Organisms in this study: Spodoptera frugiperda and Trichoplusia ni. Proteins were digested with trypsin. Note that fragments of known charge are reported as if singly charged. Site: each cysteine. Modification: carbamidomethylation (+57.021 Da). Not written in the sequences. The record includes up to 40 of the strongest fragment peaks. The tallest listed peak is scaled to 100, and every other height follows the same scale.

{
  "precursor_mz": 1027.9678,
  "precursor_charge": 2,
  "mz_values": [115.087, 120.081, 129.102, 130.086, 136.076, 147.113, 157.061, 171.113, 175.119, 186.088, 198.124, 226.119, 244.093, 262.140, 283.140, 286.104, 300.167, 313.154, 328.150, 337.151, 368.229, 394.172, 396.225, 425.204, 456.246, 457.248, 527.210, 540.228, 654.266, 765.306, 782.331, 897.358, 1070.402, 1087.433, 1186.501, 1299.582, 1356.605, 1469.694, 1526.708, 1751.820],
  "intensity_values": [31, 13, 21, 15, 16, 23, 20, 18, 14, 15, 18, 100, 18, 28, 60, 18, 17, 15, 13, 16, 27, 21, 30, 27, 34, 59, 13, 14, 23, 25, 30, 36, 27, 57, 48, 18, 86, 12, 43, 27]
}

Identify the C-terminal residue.
The residue is lysine (K).

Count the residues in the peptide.
Residues: 18.

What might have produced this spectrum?
SSEPQGLGLVW(kyn)DQNDYDK 0.90

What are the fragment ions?
226.12 is PQ internal, 1356.61 is y11, 283.14 is PQG internal, 1087.43 is y8, 1186.50 is y9, 1526.71 is y13, 897.36 is y7, 782.33 is y6, 396.23 is PQGL internal, 262.14 is y2, 1751.82 is y15, 425.20 is y3, 1070.40 is y8-NH3, 765.31 is y6-NH3, 147.11 is y1, 654.27 is y5, 129.10 is y1-H2O, 157.06 is b2-H2O, 171.11 is GL internal, 1299.58 is y10, 286.10 is b3-H2O, 198.12 is PQ-CO internal, 244.09 is DQ internal, 136.08 is immonium Y, 130.09 is y1-NH3, 186.09 is QG internal, 540.23 is y4, 1469.69 is y12

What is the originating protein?
N-like protein (A0A2L1K0W3, Spodoptera frugiperda), residues 120 to 137 (not unique: other genes encoding it, 2).

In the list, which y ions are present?
y1, y2, y3, y4, y5, y6, y7, y8, y9, y10, y11, y12, y13 and y15.